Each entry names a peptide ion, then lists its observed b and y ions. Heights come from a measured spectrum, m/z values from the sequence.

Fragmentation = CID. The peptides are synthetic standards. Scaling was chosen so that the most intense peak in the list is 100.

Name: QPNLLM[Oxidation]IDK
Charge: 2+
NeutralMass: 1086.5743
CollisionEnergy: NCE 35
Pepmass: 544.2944
Mz: [226.119,262.140,318.175,340.162,374.717,375.224,431.739,480.265,522.259,566.330,635.343,713.365,748.427,826.449,862.470,941.476,959.523]
ab: [1,17,1,1,2,23,21,3,67,1,100,1,8,1,4,3,1]
assignment: ["b2","y2","y5(2+)","b3","y6(2+)","y3","y7(2+)","y8(2+)","y4","b5","y5","b6","y6","b7","y7","b8","y8"]

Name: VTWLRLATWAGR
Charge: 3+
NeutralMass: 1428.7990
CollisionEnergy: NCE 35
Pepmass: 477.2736
Mz: [175.119,201.123,232.140,245.132,295.656,303.178,328.698,331.174,385.240,387.203,387.716,420.758,465.767,471.282,489.257,500.287,522.309,564.322,590.305,599.840,615.349,628.351,656.388,661.342,665.873,769.472,774.426,840.509,941.557]
ab: [1,21,3,3,5,9,2,3,3,4,1,29,36,100,10,3,14,5,20,10,82,1,4,2,26,1,1,3,1]
assignment: ["y1","b2","y2","y4(2+)","y5(2+)","y3","b5(2+)","y6(2+)","b6(2+)","b3","y7(2+)","b7(2+)","y8(2+)","b8(2+)","y4","b4","y9(2+)","b9(2+)","y5","b10(2+)","y10(2+)","b11(2+)","b5","y6","y11(2+)","b6","y7","b7","b8"]

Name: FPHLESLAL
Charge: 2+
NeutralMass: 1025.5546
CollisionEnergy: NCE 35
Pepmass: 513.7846
Mz: [203.139,245.128,248.139,316.223,356.177,382.187,391.724,403.255,412.719,448.237,495.271,532.298,624.314,645.382,711.346,782.441,824.430,879.493,895.467]
ab: [38,5,1,5,2,12,6,14,7,84,26,4,22,3,6,10,73,1,100]
assignment: ["y2","b2","b4(2+)","y3","b6(2+)","b3","y7(2+)","y4","b7(2+)","b8(2+)","b4","y5","b5","y6","b6","y7","b7","y8","b8"]

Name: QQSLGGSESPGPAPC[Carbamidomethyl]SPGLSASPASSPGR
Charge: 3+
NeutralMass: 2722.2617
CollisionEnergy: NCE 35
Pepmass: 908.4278
Mz: [329.193,336.177,344.156,415.212,416.225,457.241,503.257,514.262,515.270,571.283,574.294,592.307,635.823,658.315,671.347,758.379,764.365,787.358,799.883,829.416,848.410,874.390,916.448,925.447,968.963,1028.464,1029.532,1077.000,1086.554,1105.511,1125.517,1134.021,1183.607,1196.554,1234.080,1270.639,1293.607,1453.638,1527.722,1540.670,1598.759,1637.722,1694.744]
ab: [4,2,4,6,5,4,4,4,2,3,4,16,6,3,22,19,100,12,8,21,62,44,28,77,33,4,18,1,4,5,7,15,12,54,5,5,1,1,3,6,1,1,1]
assignment: ["y3","y7(2+)","b3","y9(2+)","y4","b4","y5","b5","y11(2+)","b6","y6","y13(2+)","y14(2+)","b7","y7","y8","y16(2+)","b8","y17(2+)","y9","y18(2+)","b9","y10","y20(2+)","y21(2+)","b11","y11","y23(2+)","y12","y24(2+)","b12","y25(2+)","y13","b13","y27(2+)","y14","b14","b15","y16","b16","y17","b17","b18"]

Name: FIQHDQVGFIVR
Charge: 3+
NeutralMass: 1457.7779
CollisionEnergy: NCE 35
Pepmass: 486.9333
Mz: [175.119,194.139,261.160,267.674,274.187,296.184,321.156,345.719,385.185,387.271,389.218,409.748,434.719,463.230,467.261,526.277,534.340,535.791,536.764,591.361,593.306,599.820,641.304,656.362,690.430,769.363,818.488,868.431,925.453,933.515,1072.521,1185.605]
ab: [1,1,8,4,9,5,2,5,11,21,1,1,39,16,1,1,21,7,8,100,7,46,2,7,7,13,1,6,3,1,1,1]
assignment: ["y1","y3(2+)","b2","y4(2+)","y2","y5(2+)","b5(2+)","y6(2+)","b6(2+)","y3","b3","y7(2+)","b7(2+)","b8(2+)","y8(2+)","b4","y4","y9(2+)","b9(2+)","y5","b10(2+)","y10(2+)","b5","y11(2+)","y6","b6","y7","b7","b8","y8","b9","b10"]

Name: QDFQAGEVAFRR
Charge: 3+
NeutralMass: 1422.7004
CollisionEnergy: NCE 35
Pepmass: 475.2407
Mz: [166.114,175.119,239.648,244.093,275.166,324.701,331.220,389.222,391.161,417.733,453.251,478.288,517.281,519.220,549.326,590.257,590.815,625.302,647.278,648.328,648.394,776.321,777.437,834.458,875.389,905.495,946.427,1093.495]
ab: [1,4,1,2,3,34,1,24,5,78,100,2,23,1,3,1,45,5,1,12,12,1,1,1,1,1,1,1]
assignment: ["y2(2+)","y1","y3(2+)","b2","y4(2+)","y5(2+)","y2","y6(2+)","b3","y7(2+)","y8(2+)","y3","y9(2+)","b4","y4","b5","y10(2+)","b11(2+)","b6","y11(2+)","y5","b7","y6","y7","b8","y8","b9","b10"]

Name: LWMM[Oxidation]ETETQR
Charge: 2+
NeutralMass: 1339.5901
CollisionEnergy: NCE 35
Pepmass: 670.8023
Mz: [300.171,303.178,382.183,404.225,431.211,455.700,521.221,533.268,578.247,614.260,634.315,707.289,763.358,808.337,910.393,937.379,1038.427,1041.434,1166.486,1227.513]
ab: [38,5,2,19,12,8,40,18,21,41,48,12,36,11,45,14,6,100,10,1]
assignment: ["b2","y2","y6(2+)","y3","b3","y7(2+)","y8(2+)","y4","b4","y9(2+)","y5","b5","y6","b6","y7","b7","b8","y8","b9","y9"]

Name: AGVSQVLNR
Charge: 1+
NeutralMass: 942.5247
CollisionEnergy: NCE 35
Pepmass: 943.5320
Mz: [289.162,315.166,402.246,443.225,501.314,542.293,629.373,655.377,716.405,769.420,815.473,872.495]
ab: [13,43,32,57,43,100,49,69,56,43,47,16]
assignment: ["y2","b4","y3","b5","y4","b6","y5","b7","y6","b8","y7","y8"]

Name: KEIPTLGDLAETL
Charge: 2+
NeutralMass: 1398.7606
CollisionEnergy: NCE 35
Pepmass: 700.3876
Mz: [233.150,258.145,362.192,370.221,371.229,433.229,468.282,484.277,519.795,546.313,569.329,584.316,634.840,661.340,682.413,718.362,739.435,831.446,854.462,932.494,967.546,1029.546,1038.583,1142.630,1167.626,1268.673,1271.673]
ab: [15,5,4,1,60,3,3,3,3,7,19,9,100,3,57,15,7,11,16,3,20,99,26,3,51,3,1]
assignment: ["y2","b2","y3","b7(2+)","b3","y4","b4","b9(2+)","b10(2+)","y5","b5","b11(2+)","b12(2+)","y6","b6","y7","b7","y8","b8","y9","b9","y10","b10","y11","b11","b12","y12"]

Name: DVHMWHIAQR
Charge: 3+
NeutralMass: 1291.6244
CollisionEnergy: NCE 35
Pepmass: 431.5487
Mz: [152.092,175.119,215.103,242.105,244.153,303.178,312.682,335.144,352.162,374.215,403.674,405.722,460.216,471.242,483.202,487.299,495.734,539.772,559.764,589.306,624.358,669.281,806.340,810.437,919.424,941.477,990.461]
ab: [1,15,9,1,6,11,15,4,16,78,36,27,20,39,7,56,5,100,2,2,10,3,11,10,1,1,1]
assignment: ["y2(2+)","y1","b2","b4(2+)","y4(2+)","y2","y5(2+)","b5(2+)","b3","y3","b6(2+)","y6(2+)","b7(2+)","y7(2+)","b4","y4","b8(2+)","y8(2+)","b9(2+)","y9(2+)","y5","b5","b6","y6","b7","y7","b8"]

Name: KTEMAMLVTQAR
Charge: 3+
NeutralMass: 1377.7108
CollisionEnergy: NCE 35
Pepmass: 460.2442
Mz: [175.119,180.100,230.150,238.135,246.156,281.139,287.669,344.211,346.659,359.193,374.215,403.201,409.731,445.250,452.735,475.262,490.233,503.259,561.270,567.288,574.331,575.291,602.807,625.815,687.415,692.311,805.395,818.455,889.492,904.463,1005.511,1020.533]
ab: [12,1,3,8,100,2,33,10,6,5,23,40,9,17,24,72,5,20,16,19,34,14,7,12,6,31,29,1,1,6,1,1]
assignment: ["y1","b3(2+)","b2","y4(2+)","y2","b5(2+)","y5(2+)","y6(2+)","b6(2+)","b3","y3","b7(2+)","y7(2+)","y8(2+)","b8(2+)","y4","b4","b9(2+)","b5","b10(2+)","y5","y10(2+)","b11(2+)","y11(2+)","y6","b6","b7","y7","y8","b8","b9","y9"]

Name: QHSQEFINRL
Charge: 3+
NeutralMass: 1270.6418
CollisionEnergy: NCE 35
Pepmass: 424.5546
Mz: [132.102,177.082,201.627,241.111,258.169,266.125,288.203,305.633,331.703,353.157,379.167,396.224,402.246,435.709,460.253,481.215,492.730,503.769,515.330,570.781,572.299,610.258,662.398,757.326,791.441,870.410,919.500]
ab: [3,1,2,3,18,3,6,27,37,2,61,21,87,40,1,6,2,2,100,20,10,22,22,14,1,1,1]
assignment: ["y1","b3(2+)","y3(2+)","b4(2+)","y4(2+)","b2","y2","b5(2+)","y5(2+)","b3","b6(2+)","y6(2+)","y3","b7(2+)","y7(2+)","b4","b8(2+)","y8(2+)","y4","b9(2+)","y9(2+)","b5","y5","b6","y6","b7","y7"]

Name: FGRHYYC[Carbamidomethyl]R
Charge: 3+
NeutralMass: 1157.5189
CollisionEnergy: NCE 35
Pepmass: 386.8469
Mz: [175.119,181.103,205.097,249.610,249.632,331.142,331.164,335.150,361.198,399.671,412.696,477.722,492.711,498.213,498.257,506.233,661.276,661.320,798.335,824.384,984.414]
ab: [2,1,2,24,24,55,55,31,7,5,9,15,2,100,100,100,27,27,1,1,1]
assignment: ["y1","b3(2+)","b2","y3(2+)","b4(2+)","y4(2+)","b5(2+)","y2","b3","y5(2+)","b6(2+)","y6(2+)","b7(2+)","y3","b4","y7(2+)","y4","b5","y5","b6","b7"]